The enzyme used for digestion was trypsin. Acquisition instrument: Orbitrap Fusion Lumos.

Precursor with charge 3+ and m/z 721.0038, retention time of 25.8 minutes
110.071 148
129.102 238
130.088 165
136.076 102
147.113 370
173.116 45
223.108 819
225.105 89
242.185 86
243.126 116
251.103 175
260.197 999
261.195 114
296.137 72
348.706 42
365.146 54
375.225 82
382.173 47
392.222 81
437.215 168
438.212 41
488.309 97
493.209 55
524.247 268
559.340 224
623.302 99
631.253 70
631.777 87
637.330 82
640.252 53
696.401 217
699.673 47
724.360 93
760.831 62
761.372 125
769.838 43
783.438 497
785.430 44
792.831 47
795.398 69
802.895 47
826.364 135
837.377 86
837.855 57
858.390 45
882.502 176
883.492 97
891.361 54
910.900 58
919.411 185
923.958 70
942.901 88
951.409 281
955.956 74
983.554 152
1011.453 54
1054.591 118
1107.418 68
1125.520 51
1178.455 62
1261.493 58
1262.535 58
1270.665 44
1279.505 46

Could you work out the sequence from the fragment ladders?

Precursor record: m/z 721.0038 | charge 3+ | neutral mass 2159.990 Da.

The y ions, taken from the C-terminus, build up from water plus a proton (19.018):
y1 147.113: +128.095 = K
y2 260.197: +113.084 = L/I
y3 375.225: +115.028 = D
y4 488.309: +113.084 = L/I
y5 559.340: +71.031 = A
y6 696.401: +137.061 = H
y7 783.438: +87.037 = S
y8 882.502: +99.064 = V
y9 983.554: +101.052 = T
y10 1054.591: +71.037 = A
y12 1270.665: +216.074 = a gap that fits D + T, or E + S (order open)
Going from the last y ion to the whole peptide (MH+): 890.33 = a stretch that the mass alone does not identify

Reading the b ions from the N-terminus, with a proton (1.007) as the start:
b2 251.103: +250.096 = a gap that fits S + Y (order open)
b3 365.146: +114.043 = N
b4 493.209: +128.063 = Q
b? 1107.418: +614.209 = a stretch that the mass alone does not identify
b? 1178.455: +71.037 = A
b? 1279.505: +101.050 = T

Across the two ladders, b 493.209 to the complement of y 1270.665: 398.13 = a stretch that the mass alone does not identify

The steps fix [250.096 Da]NQ[398.13 Da][216.074 Da]ATVSHALDLK, where a mass stands for residues that they leave open. I and L are not distinguished.

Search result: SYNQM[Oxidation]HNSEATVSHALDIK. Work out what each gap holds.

250.096 = SY (calculated 250.095)
398.13 = M[Oxidation]HN (calculated 398.137)
216.074 = SE (calculated 216.075)
The whole peptide comes to 2159.991 Da, against 2159.990 measured.

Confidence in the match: 0.90
Alternative assignments: SYNQMH[Oxidation]NSEATVSHALDIK 0.05
Matched peaks (best match): {"y1": 147.113, "y2": 260.197, "y3": 375.225, "y4": 488.309, "y5": 559.340, "y6": 696.401, "y6²⁺": 348.706, "y7": 783.438, "y7²⁺": 392.222, "y8": 882.502, "y9": 983.554, "y10": 1054.591, "y12": 1270.665, "y17²⁺": 955.956, "b2": 251.103, "b3": 365.146, "b4": 493.209, "b9": 1107.418, "b10": 1178.455, "b11": 1279.505, "b17²⁺": 951.409, "y1-H2O": 129.102, "y1-NH3": 130.088, "y2-H2O": 242.185, "y17-CH4SO²⁺": 923.958, "b11-H2O": 1261.493, "b11-H2O²⁺": 631.253, "b14-H2O²⁺": 792.831, "b17-NH3²⁺": 942.901, "a2": 223.108, "precursor-CH4SO³⁺": 699.673, "internal SHA": 296.137, "internal HALD": 437.215, "immonium H": 110.071, "immonium Y": 136.076}